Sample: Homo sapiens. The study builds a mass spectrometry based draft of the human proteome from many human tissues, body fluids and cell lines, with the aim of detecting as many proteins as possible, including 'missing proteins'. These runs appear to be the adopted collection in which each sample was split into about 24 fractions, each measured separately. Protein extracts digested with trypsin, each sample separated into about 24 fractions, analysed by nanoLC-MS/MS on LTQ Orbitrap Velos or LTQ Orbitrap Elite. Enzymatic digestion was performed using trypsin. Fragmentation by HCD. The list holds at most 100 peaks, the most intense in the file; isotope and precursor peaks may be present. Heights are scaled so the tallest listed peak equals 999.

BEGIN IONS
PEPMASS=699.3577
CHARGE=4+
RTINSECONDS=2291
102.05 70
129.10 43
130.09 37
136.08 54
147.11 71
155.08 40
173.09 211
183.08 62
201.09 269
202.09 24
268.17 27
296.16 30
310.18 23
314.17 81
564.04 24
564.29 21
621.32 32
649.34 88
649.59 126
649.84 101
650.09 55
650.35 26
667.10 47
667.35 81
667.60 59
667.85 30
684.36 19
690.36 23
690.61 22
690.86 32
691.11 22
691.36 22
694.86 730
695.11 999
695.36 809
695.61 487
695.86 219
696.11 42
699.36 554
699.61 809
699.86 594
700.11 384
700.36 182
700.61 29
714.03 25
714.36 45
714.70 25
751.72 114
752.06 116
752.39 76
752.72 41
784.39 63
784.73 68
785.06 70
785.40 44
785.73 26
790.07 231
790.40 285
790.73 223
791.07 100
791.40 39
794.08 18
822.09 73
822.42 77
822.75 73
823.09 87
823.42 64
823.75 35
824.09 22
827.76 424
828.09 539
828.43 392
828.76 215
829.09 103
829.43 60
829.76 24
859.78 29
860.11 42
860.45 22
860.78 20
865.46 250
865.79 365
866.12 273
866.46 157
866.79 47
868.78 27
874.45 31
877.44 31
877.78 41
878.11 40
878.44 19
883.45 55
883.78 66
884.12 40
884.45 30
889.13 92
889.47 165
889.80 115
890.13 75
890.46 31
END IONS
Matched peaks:
m/z 147.11: y1 +K
m/z 310.18: y2 +Y
m/z 714.03: y17^3+
m/z 751.72: y18^3+ +I
m/z 790.07: y19^3+ +D
m/z 827.76: y20^3+ +L
m/z 865.46: y21^3+ +I
m/z 649.34: y21^4+
m/z 889.13: y22^3+ +A
m/z 667.10: y22^4+
m/z 201.09: b2 +EA
m/z 314.17: b3 +I
m/z 883.45: b22^3+
m/z 129.10: y1-H2O
m/z 130.09: y1-NH3
m/z 183.08: b2-H2O
m/z 296.16: b3-H2O
m/z 102.05: a1
m/z 173.09: a2
m/z 694.86: precursor-H2O^4+
m/z 695.11: precursor-NH3^4+
m/z 699.36: precursor^4+
m/z 136.08: immonium Y
m/z 202.09: b2 13C
m/z 649.59: y21^4+ 13C
m/z 649.84: y21^4+ 13C2
m/z 650.09: y21^4+ 13C3
m/z 667.35: y22^4+ 13C
m/z 667.60: y22^4+ 13C2
m/z 667.85: y22^4+ 13C3
m/z 695.36: precursor-NH3^4+ 13C
m/z 695.61: precursor-NH3^4+ 13C2
m/z 695.86: precursor-NH3^4+ 13C3
m/z 699.61: precursor^4+ 13C
m/z 699.86: precursor^4+ 13C2
m/z 700.11: precursor^4+ 13C3
m/z 714.36: y17^3+ 13C
m/z 714.70: y17^3+ 13C2
m/z 752.06: y18^3+ 13C
m/z 752.39: y18^3+ 13C2
m/z 752.72: y18^3+ 13C3
m/z 790.40: y19^3+ 13C
m/z 790.73: y19^3+ 13C2
m/z 791.07: y19^3+ 13C3
m/z 828.09: y20^3+ 13C
m/z 828.43: y20^3+ 13C2
m/z 828.76: y20^3+ 13C3
m/z 865.79: y21^3+ 13C
m/z 866.12: y21^3+ 13C2
m/z 866.46: y21^3+ 13C3
m/z 883.78: b22^3+ 13C
m/z 884.12: b22^3+ 13C2
m/z 884.45: b22^3+ 13C3
m/z 889.47: y22^3+ 13C
m/z 889.80: y22^3+ 13C2
m/z 890.13: y22^3+ 13C3
Possible sequences:
* EAILDIITSRSNRQRQEVC(+57.02)QSYK	highly likely
Modified residues: carbamidomethylation on C19 | Precursor error: -6.2 ppm | Protein: Annexin A6 (ANXA6, P08133) | Species: Homo sapiens | Observed mass: 2793.402 Da | Stretches of unproven order: I7-S21